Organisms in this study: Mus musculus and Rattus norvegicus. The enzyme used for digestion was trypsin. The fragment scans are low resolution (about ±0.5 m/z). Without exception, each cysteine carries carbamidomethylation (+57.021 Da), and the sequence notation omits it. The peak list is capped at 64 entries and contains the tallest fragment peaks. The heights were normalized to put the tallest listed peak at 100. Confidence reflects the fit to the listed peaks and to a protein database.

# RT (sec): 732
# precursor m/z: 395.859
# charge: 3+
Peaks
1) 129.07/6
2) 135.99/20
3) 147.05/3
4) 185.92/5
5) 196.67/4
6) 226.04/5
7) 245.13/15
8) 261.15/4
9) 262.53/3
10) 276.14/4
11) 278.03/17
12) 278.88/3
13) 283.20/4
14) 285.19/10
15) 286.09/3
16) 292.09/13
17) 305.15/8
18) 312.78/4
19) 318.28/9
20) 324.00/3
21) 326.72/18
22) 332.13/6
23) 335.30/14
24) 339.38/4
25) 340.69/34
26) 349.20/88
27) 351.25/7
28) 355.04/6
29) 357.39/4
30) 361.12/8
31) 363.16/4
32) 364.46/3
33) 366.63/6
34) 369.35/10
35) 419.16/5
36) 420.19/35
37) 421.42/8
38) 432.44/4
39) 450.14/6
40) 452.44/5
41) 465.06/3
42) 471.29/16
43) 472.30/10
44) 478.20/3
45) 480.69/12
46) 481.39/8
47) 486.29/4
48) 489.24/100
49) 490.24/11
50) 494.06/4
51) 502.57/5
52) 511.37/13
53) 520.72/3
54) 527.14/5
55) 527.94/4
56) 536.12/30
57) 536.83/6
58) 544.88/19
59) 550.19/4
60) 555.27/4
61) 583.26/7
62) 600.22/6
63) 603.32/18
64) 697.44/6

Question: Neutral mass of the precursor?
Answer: The expression (m/z − 1.00728) × 3 evaluates to 1184.555 Da.

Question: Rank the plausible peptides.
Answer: PQGHYNPSTGK, 0.99

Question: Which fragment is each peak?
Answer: 489.24 [y5]; 349.20 [b6++]; 420.19 [b4]; 135.99 [imm. Y]; 544.88 [y10++]; 603.32 [y6]; 245.13 [y5++]; 511.37 [b10-H2O++]; 292.09 [b5++]; 480.69 [y9++]; 490.24 [y5 13C]; 305.15 [y3]; 583.26 [b5]; 697.44 [b6]; 226.04 [b2]; 147.05 [y1]